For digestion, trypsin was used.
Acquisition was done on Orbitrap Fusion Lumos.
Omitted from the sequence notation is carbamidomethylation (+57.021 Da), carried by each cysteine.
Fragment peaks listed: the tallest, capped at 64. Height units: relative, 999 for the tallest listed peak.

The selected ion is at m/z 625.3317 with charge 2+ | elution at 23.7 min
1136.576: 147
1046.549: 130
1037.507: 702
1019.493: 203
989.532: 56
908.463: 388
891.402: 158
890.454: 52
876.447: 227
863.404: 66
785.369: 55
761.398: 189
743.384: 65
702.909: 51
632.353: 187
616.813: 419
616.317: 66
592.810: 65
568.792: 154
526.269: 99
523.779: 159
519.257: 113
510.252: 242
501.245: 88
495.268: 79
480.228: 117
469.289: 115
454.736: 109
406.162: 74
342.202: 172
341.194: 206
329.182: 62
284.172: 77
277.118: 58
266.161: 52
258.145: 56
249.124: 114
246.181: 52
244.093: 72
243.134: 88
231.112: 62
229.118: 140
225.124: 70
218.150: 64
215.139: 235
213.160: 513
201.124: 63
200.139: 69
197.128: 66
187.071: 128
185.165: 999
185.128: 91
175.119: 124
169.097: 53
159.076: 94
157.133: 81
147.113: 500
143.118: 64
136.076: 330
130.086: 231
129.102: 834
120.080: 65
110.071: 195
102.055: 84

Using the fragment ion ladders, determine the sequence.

Given a precursor m/z of 625.3317 and a charge of 2+, the neutral mass equals 1248.649 Da.

y series read C-terminus first; origin at water plus a proton (19.018):
y1 147.113: +128.095 = K
y2 284.172: +137.059 = H
y3 341.194: +57.022 = G
y4 469.289: +128.095 = K
y5 632.353: +163.064 = Y
y6 761.398: +129.045 = E
y7 908.463: +147.065 = F
y8 1037.507: +129.044 = E
y9 1136.576: +99.069 = V
Remaining mass between the last y ion and MH+: 113.08 = L/I

Stepping through the b ions from the N-terminus, beginning from a proton (1.007):
b2 213.160: +212.153 = possibly L/I + V (order not shown)
b3 342.202: +129.042 = E

For the matched peptide, IVEFEYKGHK, the calculated mass is 1248.650 Da. The mass differences alone cannot distinguish L from I.

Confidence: 0.99
Fragment ions:
185.165: a2
129.102: y1-H2O
1037.507: y8
213.160: b2
147.113: y1
908.463: y7
136.076: imm Y
510.252: y8-H2O++
130.086: y1-NH3
341.194: y3
1019.493: y8-H2O
110.071: imm H
761.398: y6
632.353: y5
342.202: b3
568.792: y9++
1136.576: y9
229.118: internal-VE
469.289: y4
249.124: internal-EF-CO
519.257: y8++
454.736: y7++
102.055: imm E
284.172: y2
406.162: internal-EFE
743.384: y6-H2O
120.080: imm F
201.124: internal-VE-CO
277.118: internal-EF
266.161: y2-H2O
890.454: y7-H2O